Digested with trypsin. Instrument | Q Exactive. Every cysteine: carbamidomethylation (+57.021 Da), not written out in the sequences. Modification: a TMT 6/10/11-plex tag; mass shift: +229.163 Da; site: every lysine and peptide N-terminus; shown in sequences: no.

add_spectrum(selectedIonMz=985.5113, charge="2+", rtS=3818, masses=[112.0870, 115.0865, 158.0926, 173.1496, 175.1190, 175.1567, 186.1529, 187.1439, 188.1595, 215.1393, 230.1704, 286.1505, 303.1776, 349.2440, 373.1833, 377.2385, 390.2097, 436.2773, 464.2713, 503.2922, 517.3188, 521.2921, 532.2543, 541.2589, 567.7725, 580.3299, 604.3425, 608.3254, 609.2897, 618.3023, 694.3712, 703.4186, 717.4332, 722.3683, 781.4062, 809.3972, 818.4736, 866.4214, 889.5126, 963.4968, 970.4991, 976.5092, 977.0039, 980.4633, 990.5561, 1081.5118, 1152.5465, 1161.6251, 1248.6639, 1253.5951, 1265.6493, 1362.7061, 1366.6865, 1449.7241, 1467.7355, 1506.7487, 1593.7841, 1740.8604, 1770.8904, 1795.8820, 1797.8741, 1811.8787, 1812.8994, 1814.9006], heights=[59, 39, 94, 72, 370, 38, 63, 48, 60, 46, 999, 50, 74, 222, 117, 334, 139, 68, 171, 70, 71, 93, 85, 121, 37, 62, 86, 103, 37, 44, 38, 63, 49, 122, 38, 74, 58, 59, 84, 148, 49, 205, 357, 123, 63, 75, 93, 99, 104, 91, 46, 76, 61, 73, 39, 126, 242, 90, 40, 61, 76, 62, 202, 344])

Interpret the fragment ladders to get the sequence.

Taking the precursor at m/z 985.5113 with its charge of 2+, we get a neutral mass of 1969.008 Da.

y series, C-terminal end first, starting from the mass of water plus a proton (19.018):
y1 175.1190: +156.1012 = R
y 303.1776: +128.0586 = a mass that would fit Q, or A + G
y 390.2097: +87.0321 = S
y 503.2922: +113.0825 = L/I
y 604.3425: +101.0503 = T
y 717.4332: +113.0907 = L/I
y 818.4736: +101.0404 = T
y 889.5126: +71.0390 = A
y 990.5561: +101.0435 = T
y 1161.6251: +171.0690 = a mass that would fit G + N
y 1248.6639: +87.0388 = S
y 1362.7061: +114.0422 = N
y 1449.7241: +87.0180 = S
y 1506.7487: +57.0246 = G
y 1593.7841: +87.0354 = S
From the last y ion to the whole peptide (MH+): 376.23 = F with the terminal +229.16

From the N-terminus, the b series, with one proton (1.007) as its origin:
b1 377.2385: +376.2312 = F with the terminal +229.16
b2 464.2713: +87.0328 = S
b3 521.2921: +57.0208 = G
b4 608.3254: +87.0333 = S
b5 722.3683: +114.0429 = N
b6 809.3972: +87.0289 = S
b7 866.4214: +57.0242 = G
b8 980.4633: +114.0419 = N
b9 1081.5118: +101.0485 = T
b10 1152.5465: +71.0347 = A
b11 1253.5951: +101.0486 = T
b12 1366.6865: +113.0914 = L/I
b13 1467.7355: +101.0490 = T

So far the sequence reads FSGSNSGNTATLTLS[128.0586]R, with masses in place of the unread parts. Any L could be I.

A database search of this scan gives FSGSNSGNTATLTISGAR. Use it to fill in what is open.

The gap of 128.0586 is GA, calculated 128.059.
The whole peptide comes to 1969.007 Da, against 1969.008 measured.

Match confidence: very high, 99%
Fragment annotation:
tag ion: 230.1704
y1: 175.1190
parent-NH3^2+: 977.0039
b1: 377.2385
y17: 1593.7841
a1: 349.2440
parent-H2O^2+: 976.5092
b2: 464.2713
y4: 390.2097
y16: 1506.7487
b8: 980.4633
b5: 722.3683
y4-NH3: 373.1833
y13: 1248.6639
b4: 608.3254
y12: 1161.6251
y1-NH3: 158.0926
b3: 521.2921
b10: 1152.5465
b11: 1253.5951
y6: 604.3425
y9: 889.5126
y14: 1362.7061
b9: 1081.5118
y3: 303.1776
b6: 809.3972
y15: 1449.7241
y5: 503.2922
a2: 436.2773
y10: 990.5561
a4: 580.3299
b12: 1366.6865
imm(R-NH3): 112.0870
b7: 866.4214
y8: 818.4736
y3-NH3: 286.1505
y7: 717.4332
internal TL-CO: 187.1439
internal TL: 215.1393
b13: 1467.7355
a6: 781.4062
a5: 694.3712